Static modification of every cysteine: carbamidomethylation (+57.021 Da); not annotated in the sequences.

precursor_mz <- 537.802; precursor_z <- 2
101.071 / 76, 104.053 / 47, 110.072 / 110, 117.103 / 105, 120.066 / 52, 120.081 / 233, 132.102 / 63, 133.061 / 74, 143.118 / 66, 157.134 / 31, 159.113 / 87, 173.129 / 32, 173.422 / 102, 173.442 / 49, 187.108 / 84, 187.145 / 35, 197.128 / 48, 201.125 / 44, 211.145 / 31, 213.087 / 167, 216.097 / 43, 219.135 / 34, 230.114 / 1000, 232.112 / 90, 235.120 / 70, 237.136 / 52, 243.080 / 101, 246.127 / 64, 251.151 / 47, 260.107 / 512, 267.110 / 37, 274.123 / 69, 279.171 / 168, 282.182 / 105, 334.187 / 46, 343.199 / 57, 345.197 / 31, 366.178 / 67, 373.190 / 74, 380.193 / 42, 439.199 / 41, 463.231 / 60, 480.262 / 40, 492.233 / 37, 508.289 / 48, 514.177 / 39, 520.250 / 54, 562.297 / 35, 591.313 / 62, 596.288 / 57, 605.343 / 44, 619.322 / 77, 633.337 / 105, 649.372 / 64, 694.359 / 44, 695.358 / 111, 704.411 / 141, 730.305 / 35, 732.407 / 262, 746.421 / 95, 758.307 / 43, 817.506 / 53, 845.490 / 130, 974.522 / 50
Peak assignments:
mz,ion
133.061,y1 +N
230.114,y2 +P
343.199,y3 +L
197.128,b2 +VP
334.187,b3 +H
562.297,b5 +LD
619.322,b6 +G
732.407,b7 +I
845.490,b8 +L
213.087,y2-NH3
704.411,a7
366.178,int HLD
463.231,int PHLD
520.250,int PHLDG
633.337,int PHLDGI
110.072,imm H
Proposed sequence: VPHLDGILPN [secure]
Modified residues: none
Intensity explained: 41%
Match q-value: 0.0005
Neutral mass: 1073.589 Da
Cleavage: one end was not made by the enzyme

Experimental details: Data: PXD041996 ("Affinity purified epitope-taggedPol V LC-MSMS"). The biological material was derived from Arabidopsis thaliana. Sample details: strain: T87 cell line; material: cultured cells; genotype: stably expressing 3xFLAG-10xHis-NRPE1 and GFP; extract: anti-FLAG affinity purified Pol V complex; medium: JPL3 medium. The protease here was trypsin. Recorded with HCD fragmentation (instrument: Q Exactive).